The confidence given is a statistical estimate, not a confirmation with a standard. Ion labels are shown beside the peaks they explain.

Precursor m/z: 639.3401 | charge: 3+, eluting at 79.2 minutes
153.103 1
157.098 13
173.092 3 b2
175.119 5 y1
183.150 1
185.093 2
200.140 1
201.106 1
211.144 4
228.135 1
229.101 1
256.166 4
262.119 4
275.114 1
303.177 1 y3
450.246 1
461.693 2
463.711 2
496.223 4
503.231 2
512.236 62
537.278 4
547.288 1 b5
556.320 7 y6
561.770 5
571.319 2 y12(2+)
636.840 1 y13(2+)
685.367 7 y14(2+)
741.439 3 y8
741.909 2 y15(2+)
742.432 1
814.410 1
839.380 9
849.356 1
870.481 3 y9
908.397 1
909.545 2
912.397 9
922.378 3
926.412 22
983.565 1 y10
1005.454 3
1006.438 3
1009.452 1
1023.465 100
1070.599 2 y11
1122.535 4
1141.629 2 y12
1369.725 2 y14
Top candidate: TAFNLPMASLEGKPGVAGR - 90%
Elemental formula: C84H138N24O25S | Precursor error: -0.1 ppm | Share of listed intensity explained: 13% | Backbone bonds with an ion: 12 of 18 | Protein's organism: Chlamydomonas reinhardtii | Order not shown by the fragments: T1-A2, F3-N4, G12-K13, P14-V16, A17-G18

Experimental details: Source species: Chlamydomonas reinhardtii. Enzyme used for proteolysis: trypsin. The measurements were made on Orbitrap Exploris 480.